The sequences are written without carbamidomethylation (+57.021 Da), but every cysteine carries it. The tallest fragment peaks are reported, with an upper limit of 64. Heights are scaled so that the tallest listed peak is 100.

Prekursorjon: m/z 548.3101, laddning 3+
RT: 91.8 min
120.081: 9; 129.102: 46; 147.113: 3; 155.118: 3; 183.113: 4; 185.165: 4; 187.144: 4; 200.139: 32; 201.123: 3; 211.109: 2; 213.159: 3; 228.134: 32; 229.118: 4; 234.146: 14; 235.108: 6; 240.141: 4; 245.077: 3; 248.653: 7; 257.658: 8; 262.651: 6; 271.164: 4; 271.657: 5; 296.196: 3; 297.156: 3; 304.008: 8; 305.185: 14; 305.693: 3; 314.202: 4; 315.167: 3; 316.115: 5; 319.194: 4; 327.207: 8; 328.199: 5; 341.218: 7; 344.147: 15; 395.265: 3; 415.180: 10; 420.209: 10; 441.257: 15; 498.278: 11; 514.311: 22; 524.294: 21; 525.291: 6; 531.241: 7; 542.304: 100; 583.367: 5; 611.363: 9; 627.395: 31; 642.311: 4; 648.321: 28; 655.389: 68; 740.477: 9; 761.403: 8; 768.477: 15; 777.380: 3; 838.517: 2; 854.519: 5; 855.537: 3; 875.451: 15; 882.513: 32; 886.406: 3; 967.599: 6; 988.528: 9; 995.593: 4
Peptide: RVANTIINIVEDAKS (near certain, 99%)
Modifications: none | Elemental formula: C70H123N21O24 | Precursor error: +2.1 ppm | Explained intensity: 77% | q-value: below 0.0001 | Order taken from the database: R1-N4, V10-E11, K14-S15
Ions assigned:
m/z 234.15: y2
m/z 305.19: y3
m/z 420.21: y4
m/z 648.32: y6
m/z 761.40: y7
m/z 875.45: y8
m/z 988.53: y9
m/z 441.26: b4
m/z 542.30: b5
m/z 271.66: b5++
m/z 655.39: b6
m/z 328.20: b6++
m/z 768.48: b7
m/z 882.51: b8
m/z 995.59: b9
m/z 531.24: y5-H2O
m/z 120.08: b2-NH3++
m/z 524.29: b5-H2O
m/z 262.65: b5-H2O++
m/z 319.19: b6-H2O++
m/z 514.31: a5
m/z 627.40: a6
m/z 740.48: a7
m/z 854.52: a8
m/z 185.17: int. IV-CO
m/z 200.14: int. AK
m/z 201.12: int. VE-CO
m/z 211.11: int. VE-H2O
m/z 213.16: int. IV
m/z 228.13: int. IN
m/z 229.12: int. VE
m/z 245.08: int. ED
m/z 315.17: int. DAK
m/z 316.12: int. EDA
m/z 341.22: int. IIN
m/z 344.15: int. VED
m/z 415.18: int. VEDA

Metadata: The sample was taken from Helicobacter cinaedi CCUG 18818 = ATCC BAA-847. Proteome of Helicobacter cinaedi strain BAA-847 was profiled under standard culture conditions and after 24 h infection of M1-type macrophages derived from donor blood, to find proteins linked to pathogenicity and foam cell formation. Proteins were cut into peptides with trypsin. Acquisition was done on Q Exactive HF.